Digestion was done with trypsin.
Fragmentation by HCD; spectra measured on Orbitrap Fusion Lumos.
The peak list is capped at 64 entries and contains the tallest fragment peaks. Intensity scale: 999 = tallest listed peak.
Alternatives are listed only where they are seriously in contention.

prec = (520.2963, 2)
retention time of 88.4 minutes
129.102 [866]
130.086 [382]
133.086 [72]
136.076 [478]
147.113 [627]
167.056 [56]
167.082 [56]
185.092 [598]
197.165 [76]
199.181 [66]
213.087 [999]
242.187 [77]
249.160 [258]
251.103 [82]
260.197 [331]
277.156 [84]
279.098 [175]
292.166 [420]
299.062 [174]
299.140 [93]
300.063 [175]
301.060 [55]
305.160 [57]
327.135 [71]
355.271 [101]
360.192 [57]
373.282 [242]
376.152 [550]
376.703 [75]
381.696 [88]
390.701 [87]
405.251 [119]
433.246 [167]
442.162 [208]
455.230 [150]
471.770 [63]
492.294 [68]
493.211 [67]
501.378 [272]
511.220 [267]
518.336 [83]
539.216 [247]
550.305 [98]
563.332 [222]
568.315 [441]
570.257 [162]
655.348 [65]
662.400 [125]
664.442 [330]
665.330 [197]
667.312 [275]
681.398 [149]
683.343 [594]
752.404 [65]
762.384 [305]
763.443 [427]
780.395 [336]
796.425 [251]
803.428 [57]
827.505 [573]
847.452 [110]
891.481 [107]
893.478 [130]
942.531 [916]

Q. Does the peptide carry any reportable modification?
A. None.

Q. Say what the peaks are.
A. [(129.102, "y1-H2O"), (130.086, "y1-NH3"), (136.076, "imm. Y"), (147.113, "y1"), (185.092, "a2"), (213.087, "b2"), (242.187, "y2-H2O"), (251.103, "internal DY-CO"), (260.197, "y2"), (279.098, "internal DY"), (292.166, "internal YK"), (299.140, "internal YY-CO"), (327.135, "internal YY"), (355.271, "y3-H2O"), (373.282, "y3"), (376.152, "b3"), (381.696, "b6-H2O(2+)"), (390.701, "b6(2+)"), (405.251, "internal YKI"), (442.162, "internal DYY"), (455.230, "internal YYK"), (471.770, "y7(2+)"), (501.378, "y4"), (511.220, "a4"), (518.336, "internal YKII"), (539.216, "b4"), (568.315, "internal YYKI"), (570.257, "internal DYYK"), (664.442, "y5"), (667.312, "b5"), (752.404, "a6"), (762.384, "b6-H2O"), (780.395, "b6"), (827.505, "y6"), (893.478, "b7"), (942.531, "y7")]

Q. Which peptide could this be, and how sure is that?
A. PDYYKIIK
Conf.: 0.99

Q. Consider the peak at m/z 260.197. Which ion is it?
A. m/z 260.197 is assigned as y2, that is, the last 2 residues (IK), charge 1+.

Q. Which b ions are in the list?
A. b2, b3, b4, b5, b6 and b7.